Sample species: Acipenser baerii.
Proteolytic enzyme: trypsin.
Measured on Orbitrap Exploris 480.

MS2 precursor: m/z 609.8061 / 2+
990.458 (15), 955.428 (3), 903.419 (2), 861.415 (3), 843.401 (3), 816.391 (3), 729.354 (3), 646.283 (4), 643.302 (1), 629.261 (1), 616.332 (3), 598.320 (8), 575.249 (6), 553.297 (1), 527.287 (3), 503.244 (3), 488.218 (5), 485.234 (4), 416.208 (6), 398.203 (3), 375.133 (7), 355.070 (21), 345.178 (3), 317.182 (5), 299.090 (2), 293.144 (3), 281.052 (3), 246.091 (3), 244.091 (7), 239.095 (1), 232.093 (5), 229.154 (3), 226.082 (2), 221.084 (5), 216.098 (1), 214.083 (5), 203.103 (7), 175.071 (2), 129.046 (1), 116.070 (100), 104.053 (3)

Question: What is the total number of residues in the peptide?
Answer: The peptide has 12 residues.

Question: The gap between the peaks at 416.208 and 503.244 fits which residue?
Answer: For a gap of 87.036, the match is serine (S), with residue mass 87.032.

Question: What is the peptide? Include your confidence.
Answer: SSGLASIMNEIP - secure, 99%

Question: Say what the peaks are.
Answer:
116.070	y1
229.154	y2
175.071	b2
232.093	b3
345.178	b4
416.208	b5
503.244	b6
616.332	b7
861.415	b9
990.458	b10
214.083	b3-H2O
398.203	b5-H2O
485.234	b6-H2O
598.320	b7-H2O
729.354	b8-H2O
843.401	b9-H2O
317.182	a4
216.098	int(NE-CO)
226.082	int(NE-H2O)
244.091	int(NE)
246.091	int(MN)
375.133	int(MNE)
488.218	int(IMNE)
104.053	Imm-M

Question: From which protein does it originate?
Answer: Vitellogenin (EOD39_13742, A0A662YPA3, Acipenser ruthenus), residues 1239 to 1250.

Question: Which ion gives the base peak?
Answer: m/z 116.070 is y1: the last residue (P), charge 1+.

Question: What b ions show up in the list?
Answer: b2, b3, b4, b5, b6, b7, b9 and b10.